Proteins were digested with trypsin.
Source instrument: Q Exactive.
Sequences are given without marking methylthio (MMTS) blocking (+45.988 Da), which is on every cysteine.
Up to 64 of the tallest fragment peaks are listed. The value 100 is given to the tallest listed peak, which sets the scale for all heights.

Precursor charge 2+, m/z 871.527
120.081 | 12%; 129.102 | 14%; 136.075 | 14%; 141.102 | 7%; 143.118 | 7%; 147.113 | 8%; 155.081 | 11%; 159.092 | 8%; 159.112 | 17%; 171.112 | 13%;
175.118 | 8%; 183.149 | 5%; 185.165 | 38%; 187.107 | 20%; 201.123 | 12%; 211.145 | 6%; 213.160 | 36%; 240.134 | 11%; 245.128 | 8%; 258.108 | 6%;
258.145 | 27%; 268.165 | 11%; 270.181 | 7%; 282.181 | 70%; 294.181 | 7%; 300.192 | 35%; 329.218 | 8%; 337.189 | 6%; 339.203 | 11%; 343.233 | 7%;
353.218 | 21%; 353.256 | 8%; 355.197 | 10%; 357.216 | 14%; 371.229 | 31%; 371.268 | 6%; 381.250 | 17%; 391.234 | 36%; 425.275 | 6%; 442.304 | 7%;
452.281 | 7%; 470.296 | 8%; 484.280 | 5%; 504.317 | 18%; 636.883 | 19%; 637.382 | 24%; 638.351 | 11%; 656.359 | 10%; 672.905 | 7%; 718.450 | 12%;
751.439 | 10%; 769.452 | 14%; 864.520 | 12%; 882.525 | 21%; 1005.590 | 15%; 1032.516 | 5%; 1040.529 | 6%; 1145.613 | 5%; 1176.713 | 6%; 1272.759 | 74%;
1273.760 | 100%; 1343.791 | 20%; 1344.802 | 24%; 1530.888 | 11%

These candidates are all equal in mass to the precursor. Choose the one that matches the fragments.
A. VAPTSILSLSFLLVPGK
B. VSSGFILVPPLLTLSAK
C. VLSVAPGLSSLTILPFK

Pick C, VLSVAPGLSSLTILPFK.

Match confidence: 99%
Identified fragments: 147.113 (y1), 294.181 (y2), 391.234 (y3), 504.317 (y4), 718.450 (y6), 1005.590 (y9), 1272.759 (y12), 636.883 (y12++), 1343.791 (y13), 213.160 (b2), 300.192 (b3), 470.296 (b5), 129.102 (y1-H2O), 282.181 (b3-H2O), 381.250 (b4-H2O), 185.165 (a2), 442.304 (a5), 143.118 (internal-VA-CO), 155.081 (internal-PG), 159.112 (internal-SV-CO), 171.112 (internal-VA), 183.149 (internal-LP-CO), 187.107 (internal-SV), 201.123 (internal-LS), 211.145 (internal-LP), 240.134 (internal-SVA-H2O), 245.128 (internal-PF), 258.145 (internal-SVA), 268.165 (internal-VAP), 339.203 (internal-APGL), 355.197 (internal-SVAP), 371.229 (internal-LSVA), 425.275 (internal-TILP), 120.081 (imm F), 637.382 (y12++ iso1), 1273.760 (y12 iso1), 1344.802 (y13 iso1)